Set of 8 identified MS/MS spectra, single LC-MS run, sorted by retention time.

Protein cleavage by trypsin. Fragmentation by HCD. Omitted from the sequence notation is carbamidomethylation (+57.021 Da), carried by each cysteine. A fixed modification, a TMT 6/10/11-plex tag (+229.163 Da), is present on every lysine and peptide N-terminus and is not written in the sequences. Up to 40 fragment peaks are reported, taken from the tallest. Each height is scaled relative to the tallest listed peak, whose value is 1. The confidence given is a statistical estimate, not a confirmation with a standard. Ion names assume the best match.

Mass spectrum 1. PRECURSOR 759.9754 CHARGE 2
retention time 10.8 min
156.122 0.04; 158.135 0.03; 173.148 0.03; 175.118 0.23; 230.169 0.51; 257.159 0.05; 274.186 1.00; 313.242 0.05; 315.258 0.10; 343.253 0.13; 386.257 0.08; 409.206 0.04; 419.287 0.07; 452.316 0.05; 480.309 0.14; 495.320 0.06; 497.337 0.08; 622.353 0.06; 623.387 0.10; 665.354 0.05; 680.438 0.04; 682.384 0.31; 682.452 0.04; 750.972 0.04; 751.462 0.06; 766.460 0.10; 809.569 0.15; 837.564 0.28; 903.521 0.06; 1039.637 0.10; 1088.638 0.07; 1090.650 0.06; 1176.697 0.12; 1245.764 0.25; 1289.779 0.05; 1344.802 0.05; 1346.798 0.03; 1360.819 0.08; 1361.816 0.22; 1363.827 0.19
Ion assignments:
ion	m/z
y2	274.186
intact tag	230.169
y6	682.384
b3	837.564
b7	1245.764
y1	175.118
a3	809.569
b2	480.309
b1	343.253
y8	1176.697
a1	315.258
b7^2+	623.387
y7	1039.637
p-NH3^2+	751.462
HK internal	495.320
y6-NH3	665.354
y2-NH3	257.159
a2	452.316
PPVD internal	409.206
p-H2O^2+	750.972
Likeliest peptide: LHKPPVDVR [confident]
Molecular formula: C64[13C]8H121N17[15N]2O16; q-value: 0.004

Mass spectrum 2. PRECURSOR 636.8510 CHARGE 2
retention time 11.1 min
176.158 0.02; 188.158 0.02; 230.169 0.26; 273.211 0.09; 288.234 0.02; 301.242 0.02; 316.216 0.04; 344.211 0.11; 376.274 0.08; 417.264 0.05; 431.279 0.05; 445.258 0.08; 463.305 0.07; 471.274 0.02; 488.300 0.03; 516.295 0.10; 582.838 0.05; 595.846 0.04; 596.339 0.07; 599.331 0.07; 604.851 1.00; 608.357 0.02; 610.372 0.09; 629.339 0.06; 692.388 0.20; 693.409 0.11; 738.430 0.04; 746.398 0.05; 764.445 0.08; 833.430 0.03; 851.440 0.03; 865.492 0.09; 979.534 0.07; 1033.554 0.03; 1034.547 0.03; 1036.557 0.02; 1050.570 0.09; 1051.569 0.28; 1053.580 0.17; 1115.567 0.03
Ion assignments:
ion	m/z
p-CH4SO^2+	604.851
intact tag	230.169
y4-CH4SO	693.409
b1	344.211
b3	516.295
y3	610.372
y6-CH4SO	865.492
b2	445.258
y5-CH4SO	764.445
y1	376.274
b4-CH4SO	599.331
y2	463.305
a2	417.264
b5-CH4SO	746.398
a1	316.216
a3	488.300
b6-CH4SO	833.430
Likeliest peptide: NTAM[+15.9949]FSK [confident]
Molecular formula: C50[13C]8H95N11[15N]2O16S; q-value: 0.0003

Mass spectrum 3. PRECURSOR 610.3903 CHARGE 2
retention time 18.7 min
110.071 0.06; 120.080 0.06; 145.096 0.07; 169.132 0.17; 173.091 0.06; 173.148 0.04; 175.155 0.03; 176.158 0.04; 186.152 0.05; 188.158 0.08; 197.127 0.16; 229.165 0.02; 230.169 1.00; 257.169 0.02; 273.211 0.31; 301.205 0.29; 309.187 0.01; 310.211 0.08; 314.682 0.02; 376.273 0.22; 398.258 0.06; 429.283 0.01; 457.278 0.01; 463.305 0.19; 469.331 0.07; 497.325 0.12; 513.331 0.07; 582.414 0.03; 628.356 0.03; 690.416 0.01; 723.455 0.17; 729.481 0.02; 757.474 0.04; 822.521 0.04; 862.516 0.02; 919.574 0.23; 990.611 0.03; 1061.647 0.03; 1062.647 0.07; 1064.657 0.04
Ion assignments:
ion	m/z
intact tag	230.169
a1	273.211
b1	301.205
y6	919.574
y1	376.273
y2	463.305
y4	723.455
PV-CO internal	169.132
PV internal	197.127
b3	497.325
PVL internal	310.211
a3	469.331
b2	398.258
immonium F	120.080
y5	822.521
b5	757.474
a5	729.481
PVLF internal	457.278
Likeliest peptide: APVLFSK [probable]
Molecular formula: C53[13C]8H100N10[15N]2O13; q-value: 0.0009

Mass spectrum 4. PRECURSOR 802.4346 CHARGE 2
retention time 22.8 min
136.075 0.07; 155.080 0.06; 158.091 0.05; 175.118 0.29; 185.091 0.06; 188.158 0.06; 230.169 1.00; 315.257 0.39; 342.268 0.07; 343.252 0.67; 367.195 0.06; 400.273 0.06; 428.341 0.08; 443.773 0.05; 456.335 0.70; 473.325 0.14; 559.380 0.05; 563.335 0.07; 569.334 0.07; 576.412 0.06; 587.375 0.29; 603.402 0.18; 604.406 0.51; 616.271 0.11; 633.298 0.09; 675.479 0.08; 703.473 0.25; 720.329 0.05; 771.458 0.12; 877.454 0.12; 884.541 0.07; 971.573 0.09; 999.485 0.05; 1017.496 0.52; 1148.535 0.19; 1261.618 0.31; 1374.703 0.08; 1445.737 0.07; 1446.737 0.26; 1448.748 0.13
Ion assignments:
ion	m/z
intact tag	230.169
b2	456.335
b1	343.252
y9	1017.496
a1	315.257
y11	1261.618
y1	175.118
b3	587.375
y10	1148.535
b5	771.458
y5-NH3	616.271
y5	633.298
b7	971.573
a2	428.341
b6	884.541
PS internal	185.091
y9-H2O	999.485
a3	559.380
y1-NH3	158.091
y6	720.329
Likeliest peptide: ILMPSLSPTMER [confident]
Molecular formula: C67[13C]4H123N16[15N]O20S2; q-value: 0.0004

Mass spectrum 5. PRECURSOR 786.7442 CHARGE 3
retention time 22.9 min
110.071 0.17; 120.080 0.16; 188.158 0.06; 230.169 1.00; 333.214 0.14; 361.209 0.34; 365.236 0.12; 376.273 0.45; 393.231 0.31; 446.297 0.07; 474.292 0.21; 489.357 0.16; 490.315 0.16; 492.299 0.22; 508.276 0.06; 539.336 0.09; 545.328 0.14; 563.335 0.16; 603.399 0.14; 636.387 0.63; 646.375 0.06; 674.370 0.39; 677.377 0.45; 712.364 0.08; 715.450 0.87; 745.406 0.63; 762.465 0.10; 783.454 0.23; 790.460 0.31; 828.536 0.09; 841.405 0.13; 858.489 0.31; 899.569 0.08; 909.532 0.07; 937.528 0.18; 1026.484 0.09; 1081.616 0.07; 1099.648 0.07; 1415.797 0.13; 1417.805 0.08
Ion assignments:
ion	m/z
intact tag	230.169
y1	376.273
b1	361.209
immonium H	110.071
immonium F	120.080
y2	490.315
a1	333.214
y3	603.399
b5	841.405
b7	1026.484
b4	712.364
b2	508.276
Likeliest peptide: MFFGEGQASLSFSHLNK [confident]
Molecular formula: C102[13C]8H166N24[15N]2O29S; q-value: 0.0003
Probably co-isolated: MIAEAIPELK [z=2] - b2 474.292, y2 489.357, b3 545.328, b4 674.370, y4 715.450, b5 745.406, y5 828.536, b6 858.489, y6 899.569, y8 1099.648

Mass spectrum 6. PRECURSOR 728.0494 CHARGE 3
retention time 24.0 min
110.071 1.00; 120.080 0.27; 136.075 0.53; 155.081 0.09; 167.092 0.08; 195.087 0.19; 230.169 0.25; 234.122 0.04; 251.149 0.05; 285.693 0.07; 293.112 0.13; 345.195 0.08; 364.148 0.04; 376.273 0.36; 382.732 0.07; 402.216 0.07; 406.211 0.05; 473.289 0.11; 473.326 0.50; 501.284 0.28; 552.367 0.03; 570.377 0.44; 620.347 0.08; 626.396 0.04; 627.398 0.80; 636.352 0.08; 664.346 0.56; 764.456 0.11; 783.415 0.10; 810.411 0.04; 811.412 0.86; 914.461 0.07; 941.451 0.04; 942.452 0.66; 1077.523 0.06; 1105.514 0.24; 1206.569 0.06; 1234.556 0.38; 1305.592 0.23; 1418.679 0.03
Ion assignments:
ion	m/z
immonium H	110.071
b5	811.412
y4	627.398
b6	942.452
b4	664.346
immonium Y	136.075
y2	473.326
y3	570.377
b8	1234.556
y1	376.273
b3	501.284
immonium F	120.080
intact tag	230.169
b7	1105.514
b9	1305.592
HG internal	195.087
YE internal	293.112
y5	764.456
a3	473.289
a5	783.415
GP internal	155.081
a4	636.352
b1	345.195
HG-CO internal	167.092
b2	402.216
a6	914.461
y3^2+	285.693
y5^2+	382.732
a8	1206.569
a7	1077.523
LH internal	251.149
YEA internal	364.148
b10	1418.679
y3-H2O	552.367
Likeliest peptide: DGVYFMYEALHGPPK [confident]
Molecular formula: C97[13C]8H154N20[15N]2O26S; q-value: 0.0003

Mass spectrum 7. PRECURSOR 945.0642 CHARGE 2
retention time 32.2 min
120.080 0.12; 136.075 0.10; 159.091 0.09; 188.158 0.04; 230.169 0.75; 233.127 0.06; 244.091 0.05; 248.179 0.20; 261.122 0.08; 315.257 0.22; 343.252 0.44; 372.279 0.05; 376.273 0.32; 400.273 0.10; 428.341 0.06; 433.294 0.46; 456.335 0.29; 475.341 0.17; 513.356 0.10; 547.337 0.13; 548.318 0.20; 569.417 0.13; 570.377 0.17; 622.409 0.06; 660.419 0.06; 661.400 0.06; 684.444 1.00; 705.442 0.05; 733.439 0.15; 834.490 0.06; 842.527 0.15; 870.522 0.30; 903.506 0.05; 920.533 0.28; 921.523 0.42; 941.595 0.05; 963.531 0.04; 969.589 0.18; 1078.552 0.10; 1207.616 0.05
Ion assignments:
ion	m/z
b4	684.444
intact tag	230.169
y2	433.294
b1	343.252
y1	376.273
b5	870.522
b2	456.335
y6	920.533
a1	315.257
b6	969.589
a5	842.527
y3	547.337
b3	569.417
immonium Y	136.075
immonium W	159.091
PY internal	261.122
a2	428.341
y4	660.419
PY-CO internal	233.127
a6	941.595
y6-NH3	903.506
Likeliest peptide: LILDWVPYINGK [confident]
Molecular formula: C86[13C]8H147N17[15N]2O21; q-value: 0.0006

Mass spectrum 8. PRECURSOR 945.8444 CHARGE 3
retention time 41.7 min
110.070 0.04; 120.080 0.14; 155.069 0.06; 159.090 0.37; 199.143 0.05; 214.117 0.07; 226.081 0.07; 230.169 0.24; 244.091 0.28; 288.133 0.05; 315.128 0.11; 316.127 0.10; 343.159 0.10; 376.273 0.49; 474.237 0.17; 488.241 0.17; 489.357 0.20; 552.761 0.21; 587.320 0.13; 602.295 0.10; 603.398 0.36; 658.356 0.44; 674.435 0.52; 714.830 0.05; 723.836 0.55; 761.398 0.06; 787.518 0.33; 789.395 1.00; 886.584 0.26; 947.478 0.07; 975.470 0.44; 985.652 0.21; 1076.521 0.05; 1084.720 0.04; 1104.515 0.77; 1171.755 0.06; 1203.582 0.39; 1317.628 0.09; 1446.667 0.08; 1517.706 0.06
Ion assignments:
ion	m/z
b5	789.395
b7	1104.515
y4	674.435
y1	376.273
b4	658.356
b6	975.470
b8	1203.582
immonium W	159.090
y3	603.398
y5	787.518
NE internal	244.091
y6	886.584
intact tag	230.169
y7	985.652
y2	489.357
b2	474.237
immonium F	120.080
b3	587.320
NEA internal	315.128
WE internal	316.127
EVN internal	343.159
b9	1317.628
b10	1446.667
VN internal	214.117
NE-H2O internal	226.081
a6	947.478
b11	1517.706
y9	1171.755
a5	761.398
a7	1076.521
VV internal	199.143
WE-CO internal	288.133
y8	1084.720
Likeliest peptide: EDIAMWEVNEAFSVVVLANIK [confident]
Molecular formula: C124[13C]8H209N27[15N]2O37S; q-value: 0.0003